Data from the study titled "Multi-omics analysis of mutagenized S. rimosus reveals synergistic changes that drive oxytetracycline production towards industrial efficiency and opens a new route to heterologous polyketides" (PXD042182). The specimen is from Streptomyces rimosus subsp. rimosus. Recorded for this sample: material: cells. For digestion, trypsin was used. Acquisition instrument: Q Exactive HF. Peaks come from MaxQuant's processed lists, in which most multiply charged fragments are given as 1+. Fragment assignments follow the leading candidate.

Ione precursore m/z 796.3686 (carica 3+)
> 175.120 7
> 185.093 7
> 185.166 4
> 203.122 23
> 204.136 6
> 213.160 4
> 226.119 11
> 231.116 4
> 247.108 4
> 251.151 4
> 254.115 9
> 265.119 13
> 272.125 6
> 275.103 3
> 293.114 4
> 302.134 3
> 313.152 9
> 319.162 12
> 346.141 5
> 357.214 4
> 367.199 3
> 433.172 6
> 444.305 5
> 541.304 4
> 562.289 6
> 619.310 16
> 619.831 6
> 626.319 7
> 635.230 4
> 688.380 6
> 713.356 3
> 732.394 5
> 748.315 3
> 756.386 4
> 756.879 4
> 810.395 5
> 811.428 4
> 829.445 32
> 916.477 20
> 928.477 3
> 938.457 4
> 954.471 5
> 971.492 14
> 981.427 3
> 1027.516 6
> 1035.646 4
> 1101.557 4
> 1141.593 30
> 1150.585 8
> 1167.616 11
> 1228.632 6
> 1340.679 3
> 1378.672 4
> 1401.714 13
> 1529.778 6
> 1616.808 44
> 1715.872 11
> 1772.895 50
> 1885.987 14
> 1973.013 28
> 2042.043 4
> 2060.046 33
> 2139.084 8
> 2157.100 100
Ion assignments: 204.14 -> y2 | 265.12 -> a2 | 272.13 -> int. GVN[+0.9840] | 275.10 -> b2-H2O | 293.11 -> b2 | 302.13 -> y3-NH3 | 313.15 -> int. SPQ | 319.16 -> y3 | 346.14 -> b3-H2O | 433.17 -> b4-H2O | 562.29 -> y6 | 619.31 -> y7 | 635.23 -> b6-H2O | 732.39 -> y8 | 748.32 -> b7-H2O | 811.43 -> y9-H2O | 829.45 -> y9 | 916.48 -> y10 | 1027.52 -> y11-NH3 | 1141.59 -> y12 | 1228.63 -> y13
Best hit: EYASSDIETYSPQSPLGSGVN[+0.9840]GK
Estimated probability: 0.90
Mods: deamidation on N21; Error: +1.1 ppm; Cleavages seen: 10 of 22; Species: Streptomyces rimosus; Order not shown by the fragments: E1-Y2, A3-Y10, P12-Q13, S18-V20, G22-K23